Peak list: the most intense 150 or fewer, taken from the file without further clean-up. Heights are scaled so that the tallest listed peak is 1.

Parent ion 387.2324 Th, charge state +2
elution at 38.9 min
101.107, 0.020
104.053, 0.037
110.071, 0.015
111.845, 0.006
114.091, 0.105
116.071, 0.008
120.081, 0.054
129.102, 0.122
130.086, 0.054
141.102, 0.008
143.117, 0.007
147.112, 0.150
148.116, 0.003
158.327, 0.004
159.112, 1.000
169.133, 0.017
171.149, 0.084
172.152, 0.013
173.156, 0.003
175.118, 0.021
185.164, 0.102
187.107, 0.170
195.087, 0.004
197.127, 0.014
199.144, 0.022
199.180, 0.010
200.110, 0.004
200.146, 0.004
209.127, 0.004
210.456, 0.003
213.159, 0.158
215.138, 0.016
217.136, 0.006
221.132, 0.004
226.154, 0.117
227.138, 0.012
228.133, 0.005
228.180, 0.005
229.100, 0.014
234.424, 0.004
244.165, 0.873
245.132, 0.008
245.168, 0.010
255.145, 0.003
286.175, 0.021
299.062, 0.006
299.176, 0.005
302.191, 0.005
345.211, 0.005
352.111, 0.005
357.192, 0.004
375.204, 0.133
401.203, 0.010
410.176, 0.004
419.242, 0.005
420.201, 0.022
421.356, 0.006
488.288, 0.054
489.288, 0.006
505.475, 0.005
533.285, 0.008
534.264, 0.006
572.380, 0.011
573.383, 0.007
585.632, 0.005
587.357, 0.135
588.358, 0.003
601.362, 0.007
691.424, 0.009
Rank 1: SVVLMPK
Est. probability: 99%
Not ruled out: n/a
Formula: C35H64N8O9S; Error: -1.9 ppm; Share of listed intensity explained: 88%; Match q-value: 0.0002; Observed mass: 772.450 Da; Residues the ladder does not order: S1-V2
Labelled peaks: a2 = 159.112 | y2 = 244.165 | b2 = 187.107 | VL internal = 213.159 | y1 = 147.112 | y5 = 587.357 | y3 = 375.204 | y1-H2O = 129.102 | y2-H2O = 226.154 | VL-CO internal = 185.164 | VV-CO internal = 171.149 | y4 = 488.288 | y1-NH3 = 130.086 | Imm-M = 104.053 | VV internal = 199.144 | b3 = 286.175 | Imm-K = 101.107 | MP internal = 229.100 | VV-CO internal iso1 = 172.152 | y2-NH3 = 227.138 | y2 iso1 = 245.168 | LM internal = 245.132 | y4 iso1 = 489.288 | LM-CO internal = 217.136 | y3-H2O = 357.192 | VV internal iso1 = 200.146 | y5 iso1 = 588.358 | VV-CO internal iso2 = 173.156 | y1 iso1 = 148.116

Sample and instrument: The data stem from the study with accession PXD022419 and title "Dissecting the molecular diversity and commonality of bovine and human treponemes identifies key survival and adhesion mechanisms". Sample details: material: cell pellet. Peptides were produced with trypsin as the protease. Instrument | Q Exactive.